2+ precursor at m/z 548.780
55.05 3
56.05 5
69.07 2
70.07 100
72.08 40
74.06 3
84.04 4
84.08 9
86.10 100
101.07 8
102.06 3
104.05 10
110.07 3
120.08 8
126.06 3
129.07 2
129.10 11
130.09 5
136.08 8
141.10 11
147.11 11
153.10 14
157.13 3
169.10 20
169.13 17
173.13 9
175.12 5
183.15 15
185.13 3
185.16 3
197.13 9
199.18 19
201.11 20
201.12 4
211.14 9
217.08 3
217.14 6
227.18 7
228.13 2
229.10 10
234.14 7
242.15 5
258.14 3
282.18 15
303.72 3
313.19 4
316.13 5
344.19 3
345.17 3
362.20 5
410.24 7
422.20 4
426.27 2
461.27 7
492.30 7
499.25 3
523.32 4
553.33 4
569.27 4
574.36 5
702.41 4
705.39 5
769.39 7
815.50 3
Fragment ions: 147.11 [y1], 422.20 [y3], 569.27 [y4], 769.39 [y6], 499.25 [y8^2+], 197.13 [b2], 129.10 [y1-18], 130.09 [y1-17], 258.14 [y2-17], 705.39 [y6-64], 169.13 [a2], 173.13 [internal-SL-28], 201.11 [internal-PM-28], 201.12 [internal-SL], 229.10 [internal-PM], 316.13 [internal-PMS], 70.07 [Imm-P], 72.08 [Imm-V], 84.04 [Imm-Q-17], 84.08 [Imm-K-17], 86.10 [Imm-L/I], 101.07 [Imm-Q], 104.05 [Imm-M], 120.08 [Imm-F]
Interpretation: VPMSLFM[Oxidation]QK - near certain, 99%
Calculated mass: 1095.5457 Da
Backbone bonds with an ion: 6 of 8
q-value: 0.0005
Protein: Trigger factor (tig, A0A3F3GZ32)
Position in protein: 49-57
Protein's organism: Fructobacillus tropaeoli
Observed mass: 1095.545 Da
Order taken from the database: S4-L5, M7-Q8

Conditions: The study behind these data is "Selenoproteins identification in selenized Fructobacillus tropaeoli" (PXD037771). The sample was sourced from Fructobacillus tropaeoli. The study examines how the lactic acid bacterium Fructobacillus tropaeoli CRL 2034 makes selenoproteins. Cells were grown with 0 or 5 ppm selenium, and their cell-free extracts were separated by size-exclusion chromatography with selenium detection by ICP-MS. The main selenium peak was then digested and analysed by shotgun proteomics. Sample conditions: strain: CRL 2034; material: cell-free extract; medium: MRSf; time: 24 h growth; extract: size-exclusion chromatography selenium peak fraction, trypsin digest. The protease used was trypsin. MS instrument: Q Exactive HF | fragmentation: HCD.